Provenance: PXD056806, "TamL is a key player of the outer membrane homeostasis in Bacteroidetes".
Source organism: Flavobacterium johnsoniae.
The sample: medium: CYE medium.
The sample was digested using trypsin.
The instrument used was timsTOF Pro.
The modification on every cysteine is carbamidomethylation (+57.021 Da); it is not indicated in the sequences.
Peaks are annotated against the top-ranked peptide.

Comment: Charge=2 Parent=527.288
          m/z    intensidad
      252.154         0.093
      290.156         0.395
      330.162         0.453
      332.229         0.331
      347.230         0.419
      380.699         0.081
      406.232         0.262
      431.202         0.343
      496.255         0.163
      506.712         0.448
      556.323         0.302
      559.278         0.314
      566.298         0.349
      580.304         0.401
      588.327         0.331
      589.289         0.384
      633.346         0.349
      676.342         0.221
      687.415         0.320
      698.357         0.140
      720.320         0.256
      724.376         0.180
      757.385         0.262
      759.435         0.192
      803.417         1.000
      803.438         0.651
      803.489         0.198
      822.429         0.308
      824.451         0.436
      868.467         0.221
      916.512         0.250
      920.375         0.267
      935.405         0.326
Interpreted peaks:
330.162	int. TLD
580.304	b5
589.289	y5
803.417	y7
822.429	b7
Proposed peptides:
1. HITLDEIGR (very high, 99%)
Theoretical neutral mass: 1052.5615 Da
Explained intensity: 24%
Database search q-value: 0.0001
Protein match: Translation initiation factor IF-2 (infB, A5FJF9)
Location: 737-745
Organism: Flavobacterium johnsoniae
Residues the ladder does not order: H1-I2, T3-L4, E6-I7, G8-R9